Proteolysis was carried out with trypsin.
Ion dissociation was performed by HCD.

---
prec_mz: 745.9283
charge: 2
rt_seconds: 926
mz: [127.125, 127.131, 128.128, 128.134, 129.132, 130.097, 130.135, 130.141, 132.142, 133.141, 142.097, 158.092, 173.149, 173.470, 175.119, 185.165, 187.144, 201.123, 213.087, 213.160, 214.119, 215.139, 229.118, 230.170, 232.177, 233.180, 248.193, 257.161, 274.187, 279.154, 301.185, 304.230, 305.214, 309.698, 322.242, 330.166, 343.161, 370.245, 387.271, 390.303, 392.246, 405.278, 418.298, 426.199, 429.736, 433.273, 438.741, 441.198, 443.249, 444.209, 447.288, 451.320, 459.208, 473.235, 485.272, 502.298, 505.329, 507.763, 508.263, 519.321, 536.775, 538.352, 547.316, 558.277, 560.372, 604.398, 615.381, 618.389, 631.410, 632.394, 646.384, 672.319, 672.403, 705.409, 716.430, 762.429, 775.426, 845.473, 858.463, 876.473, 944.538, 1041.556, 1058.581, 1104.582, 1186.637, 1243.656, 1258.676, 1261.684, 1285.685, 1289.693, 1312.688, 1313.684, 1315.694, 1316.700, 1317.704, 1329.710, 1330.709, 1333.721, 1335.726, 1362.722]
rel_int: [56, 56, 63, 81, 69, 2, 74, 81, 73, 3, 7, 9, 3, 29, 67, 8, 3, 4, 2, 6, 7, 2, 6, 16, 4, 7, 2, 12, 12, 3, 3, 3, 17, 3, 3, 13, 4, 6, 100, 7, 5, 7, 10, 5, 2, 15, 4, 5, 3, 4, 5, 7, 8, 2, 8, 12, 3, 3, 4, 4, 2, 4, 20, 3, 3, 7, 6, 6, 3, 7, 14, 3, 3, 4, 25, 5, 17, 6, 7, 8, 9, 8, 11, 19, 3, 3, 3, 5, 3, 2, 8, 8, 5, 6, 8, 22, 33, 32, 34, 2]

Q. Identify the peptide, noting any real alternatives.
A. [iTRAQ8plex]-QNVETLDIVR
ID confidence: 99%

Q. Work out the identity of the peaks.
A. 158.092 -> y1-NH3, 175.119 -> y1, 257.161 -> y2-NH3, 274.187 -> y2, 305.214 -> tag ion, 330.166 -> internal VET, 343.161 -> internal NVE, 370.245 -> y3-NH3, 387.271 -> y3, 405.278 -> a1, 433.273 -> b1, 443.249 -> internal VETL, 444.209 -> internal NVET, 459.208 -> internal ETLD, 485.272 -> y4-NH3, 502.298 -> y4, 519.321 -> a2, 547.316 -> b2, 615.381 -> y5, 618.389 -> a3, 646.384 -> b3, 716.430 -> y6, 775.426 -> b4, 845.473 -> y7, 858.463 -> b5-H2O, 876.473 -> b5, 944.538 -> y8, 1041.556 -> y9-NH3, 1058.581 -> y9, 1104.582 -> b7

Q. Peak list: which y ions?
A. y1, y2, y3, y4, y5, y6, y7, y8 and y9.

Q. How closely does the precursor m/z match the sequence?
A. Computed m/z 745.9276, giving +0.9 ppm error.